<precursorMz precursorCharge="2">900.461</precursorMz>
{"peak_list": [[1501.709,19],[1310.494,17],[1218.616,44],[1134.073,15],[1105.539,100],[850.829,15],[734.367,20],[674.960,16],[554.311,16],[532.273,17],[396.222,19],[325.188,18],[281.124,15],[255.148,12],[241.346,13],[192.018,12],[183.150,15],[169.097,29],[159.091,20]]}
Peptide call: APLNWLEELTTAQADK (probable)
Monoisotopic mass: 1798.9101 Da | Explained intensity: 66% | Cleavages seen: 6 of 15 | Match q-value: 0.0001 | Observed mass: 1798.907 Da | Residues whose order the peaks leave open: A1-P2, L3-N4, E7-L9, A12-K16
Peak assignments:
* 1105.539 = y10
* 1218.616 = y11
* 169.097 = b2
* 734.367 = y7
* 159.091 = immonium W
* 1501.709 = y13-NH3
* 396.222 = b4
* 325.188 = internal PLN
* 532.273 = y5

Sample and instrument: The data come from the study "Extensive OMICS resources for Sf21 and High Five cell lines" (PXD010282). Species listed for the study: Spodoptera frugiperda and Trichoplusia ni. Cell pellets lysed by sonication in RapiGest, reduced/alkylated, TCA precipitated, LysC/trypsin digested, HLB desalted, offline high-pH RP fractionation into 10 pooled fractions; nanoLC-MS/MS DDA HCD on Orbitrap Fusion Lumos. Conditions of this sample: strain: High Five; material: cells; extract: tryptic peptides, high pH reversed-phase prefractionated; method: MaxQuant Andromeda peak list, HCD FTMS. Peptides were produced with trypsin as the protease. Fragments with a clear isotope pattern were recalculated as singly charged ions.